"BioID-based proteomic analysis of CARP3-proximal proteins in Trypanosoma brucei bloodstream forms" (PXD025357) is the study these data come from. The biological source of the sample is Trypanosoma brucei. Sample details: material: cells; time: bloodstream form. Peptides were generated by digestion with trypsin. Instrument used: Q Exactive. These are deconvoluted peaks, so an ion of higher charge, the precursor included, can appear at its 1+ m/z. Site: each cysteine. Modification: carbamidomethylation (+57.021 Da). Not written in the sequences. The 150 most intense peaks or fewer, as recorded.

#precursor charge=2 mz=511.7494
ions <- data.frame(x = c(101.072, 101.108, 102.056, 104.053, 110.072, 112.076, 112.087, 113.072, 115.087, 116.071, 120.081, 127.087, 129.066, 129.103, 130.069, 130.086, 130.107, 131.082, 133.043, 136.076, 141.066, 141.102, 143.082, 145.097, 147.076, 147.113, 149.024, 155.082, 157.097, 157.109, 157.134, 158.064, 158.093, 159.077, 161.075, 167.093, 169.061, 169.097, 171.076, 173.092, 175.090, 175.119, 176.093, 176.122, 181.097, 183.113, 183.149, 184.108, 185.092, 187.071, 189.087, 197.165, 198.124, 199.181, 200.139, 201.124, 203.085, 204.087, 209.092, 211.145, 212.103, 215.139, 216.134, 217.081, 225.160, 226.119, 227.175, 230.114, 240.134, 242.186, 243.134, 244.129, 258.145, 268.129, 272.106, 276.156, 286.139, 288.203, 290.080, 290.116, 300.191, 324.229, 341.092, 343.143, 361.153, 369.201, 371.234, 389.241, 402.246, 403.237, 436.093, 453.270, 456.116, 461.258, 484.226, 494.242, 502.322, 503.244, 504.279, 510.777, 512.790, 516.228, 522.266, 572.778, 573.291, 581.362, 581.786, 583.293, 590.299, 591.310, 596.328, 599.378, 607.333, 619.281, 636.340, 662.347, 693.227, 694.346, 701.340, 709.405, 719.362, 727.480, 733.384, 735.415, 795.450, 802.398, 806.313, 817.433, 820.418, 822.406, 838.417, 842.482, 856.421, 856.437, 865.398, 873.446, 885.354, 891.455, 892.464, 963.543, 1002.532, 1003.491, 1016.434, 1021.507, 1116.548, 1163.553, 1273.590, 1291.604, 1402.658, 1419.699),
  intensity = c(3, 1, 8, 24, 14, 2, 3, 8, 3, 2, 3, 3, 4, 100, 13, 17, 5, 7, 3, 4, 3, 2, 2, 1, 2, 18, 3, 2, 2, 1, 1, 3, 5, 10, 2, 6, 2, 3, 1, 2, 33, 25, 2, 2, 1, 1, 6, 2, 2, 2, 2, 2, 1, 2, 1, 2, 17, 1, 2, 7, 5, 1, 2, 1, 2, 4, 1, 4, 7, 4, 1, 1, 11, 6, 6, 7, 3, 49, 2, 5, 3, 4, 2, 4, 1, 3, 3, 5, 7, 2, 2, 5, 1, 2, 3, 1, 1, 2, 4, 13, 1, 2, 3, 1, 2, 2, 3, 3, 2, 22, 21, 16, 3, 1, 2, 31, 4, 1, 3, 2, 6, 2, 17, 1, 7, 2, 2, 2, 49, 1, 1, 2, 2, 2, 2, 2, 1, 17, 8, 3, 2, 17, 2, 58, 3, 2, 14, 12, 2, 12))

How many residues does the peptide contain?
A total of 10 residues.

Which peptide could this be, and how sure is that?
MASAASTDIR
Confidence: 99%
Alternatives: none

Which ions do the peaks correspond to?
104.053 imm M, 112.087 imm R-NH3, 157.109 y1-H2O, 158.093 y1-NH3, 175.090 a2, 175.119 y1, 176.093 a2 iso1, 176.122 y1 iso1, 203.085 b2, 204.087 b2 iso1, 212.103 int. ASA-H2O, 230.114 int. ASA, 272.106 b3-H2O, 288.203 y2, 290.116 b3, 343.143 b4-H2O, 361.153 b4, 504.279 y4, 591.310 y5, 662.347 y6, 733.384 y7, 820.418 y8, 873.446 y9-H2O, 891.455 y9, 892.464 y9 iso1

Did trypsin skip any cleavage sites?
There are none.

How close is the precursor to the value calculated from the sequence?
Theoretical m/z = 511.7504, thus error = -2.0 ppm.